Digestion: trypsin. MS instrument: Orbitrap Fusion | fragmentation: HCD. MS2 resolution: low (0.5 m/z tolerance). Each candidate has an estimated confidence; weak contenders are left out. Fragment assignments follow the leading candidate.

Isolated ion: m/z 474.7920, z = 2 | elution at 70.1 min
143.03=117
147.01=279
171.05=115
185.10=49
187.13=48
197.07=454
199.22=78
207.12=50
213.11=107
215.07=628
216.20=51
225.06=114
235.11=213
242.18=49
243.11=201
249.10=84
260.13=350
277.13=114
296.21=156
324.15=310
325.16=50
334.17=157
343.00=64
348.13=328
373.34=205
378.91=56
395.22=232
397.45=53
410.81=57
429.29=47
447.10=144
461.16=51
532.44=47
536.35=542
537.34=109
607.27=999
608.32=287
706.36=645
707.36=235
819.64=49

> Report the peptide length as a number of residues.
Peptide length = 8 residues.

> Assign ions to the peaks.
y1+ = 147.01, y2+ = 260.13, y3+ = 373.34, y4+ = 536.35, y5+ = 607.27, y6+ = 706.36, b2+ = 243.11, y2-H2O+ = 242.18, b2-H2O+ = 225.06, b3-H2O+ = 324.15, b4-H2O+ = 395.22, a2+ = 215.07, y4+ isotope = 537.34, y5+ isotope = 608.32, y6+ isotope = 707.36

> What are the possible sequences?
{"ELVAYLIK": "99%"}